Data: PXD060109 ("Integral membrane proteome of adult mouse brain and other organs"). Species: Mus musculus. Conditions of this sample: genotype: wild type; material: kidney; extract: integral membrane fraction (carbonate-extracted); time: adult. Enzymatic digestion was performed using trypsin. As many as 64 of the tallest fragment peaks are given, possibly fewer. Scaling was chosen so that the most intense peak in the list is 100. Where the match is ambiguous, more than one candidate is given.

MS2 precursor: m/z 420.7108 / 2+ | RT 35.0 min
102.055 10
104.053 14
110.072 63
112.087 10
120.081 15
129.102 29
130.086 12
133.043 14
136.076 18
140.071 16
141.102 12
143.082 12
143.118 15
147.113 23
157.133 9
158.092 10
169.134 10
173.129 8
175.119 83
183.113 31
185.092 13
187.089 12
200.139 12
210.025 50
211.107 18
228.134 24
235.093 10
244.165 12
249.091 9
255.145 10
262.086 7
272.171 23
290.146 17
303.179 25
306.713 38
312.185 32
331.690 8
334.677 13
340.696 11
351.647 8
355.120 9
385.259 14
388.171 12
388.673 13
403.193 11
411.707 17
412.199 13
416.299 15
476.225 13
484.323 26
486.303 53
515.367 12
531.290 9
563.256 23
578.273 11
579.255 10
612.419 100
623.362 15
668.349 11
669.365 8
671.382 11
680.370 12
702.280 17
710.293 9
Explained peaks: 175.119 is y(1); 272.171 is y(2); 385.259 is y(3); 486.303 is y(4); 623.362 is y(5); 312.185 is y(5)(2+); 340.696 is y(6)(2+); 355.120 is b(3); 158.092 is y(1)-NH3; 255.145 is y(2)-NH3; 303.179 is y(5)-H2O(2+); 331.690 is y(6)-H2O(2+); 133.043 is a(1); 411.707 is precursor-H2O(2+); 412.199 is precursor-NH3(2+); 110.072 is H immonium; 112.087 is R-NH3 immonium
Best candidate: C[Carbamidomethyl]GHTLPR
ID confidence: 99%
Mods: carbamidomethylation on C1
Calculated mass: 839.4072 Da
Precursor error: -0.2 ppm
Intensity explained: 34%
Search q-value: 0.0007
From protein: Cubilin (Cubn, Q9JLB4)
Residues: 2297-2303
Organism: Mus musculus
Neutral mass: 839.407 Da